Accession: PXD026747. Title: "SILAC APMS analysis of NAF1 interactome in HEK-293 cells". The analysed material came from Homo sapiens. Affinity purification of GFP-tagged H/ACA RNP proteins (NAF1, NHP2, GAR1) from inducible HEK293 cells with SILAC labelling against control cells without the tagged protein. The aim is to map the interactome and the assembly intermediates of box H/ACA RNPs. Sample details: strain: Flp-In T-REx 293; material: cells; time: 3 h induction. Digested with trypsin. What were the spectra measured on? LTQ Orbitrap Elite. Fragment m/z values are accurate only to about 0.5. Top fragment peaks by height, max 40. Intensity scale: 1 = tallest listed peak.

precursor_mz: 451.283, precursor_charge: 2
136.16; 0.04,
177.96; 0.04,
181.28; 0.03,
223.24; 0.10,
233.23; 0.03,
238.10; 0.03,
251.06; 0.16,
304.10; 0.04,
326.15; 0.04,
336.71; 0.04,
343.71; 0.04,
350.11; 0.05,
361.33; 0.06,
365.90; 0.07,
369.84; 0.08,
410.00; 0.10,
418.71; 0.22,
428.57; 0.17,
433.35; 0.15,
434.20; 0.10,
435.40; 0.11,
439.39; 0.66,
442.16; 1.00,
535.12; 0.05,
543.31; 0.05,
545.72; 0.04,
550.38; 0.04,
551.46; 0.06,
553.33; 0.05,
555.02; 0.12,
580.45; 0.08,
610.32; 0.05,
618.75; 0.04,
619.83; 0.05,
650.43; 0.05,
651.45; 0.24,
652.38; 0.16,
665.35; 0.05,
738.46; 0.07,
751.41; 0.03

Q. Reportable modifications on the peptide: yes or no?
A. Reportable modification: yes; a SILAC label on K5 and a SILAC label on K8.

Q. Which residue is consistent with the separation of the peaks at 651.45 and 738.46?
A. The gap is 87.01, which matches serine (S), residue mass 87.03.

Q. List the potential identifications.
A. YSASK(+4.03)PLK(+4.03)
Reliability: 99%

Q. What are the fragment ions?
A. 223.24: a2; 251.06: b2; 304.10: b3-18; 361.33: y3; 369.84: y7^2+; 442.16: parent-18^2+; 580.45: y5; 610.32: a6; 651.45: y6; 738.46: y7; 751.41: b7

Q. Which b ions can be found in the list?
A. b2 and b7.

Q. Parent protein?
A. Adenosylhomocysteinase (AHCY, P23526), residues 39 to 46.

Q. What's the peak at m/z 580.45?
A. At m/z 580.45: y5, corresponding to the last 5 residues (SKPLK), charge 1+.

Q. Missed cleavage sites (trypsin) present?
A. None were missed.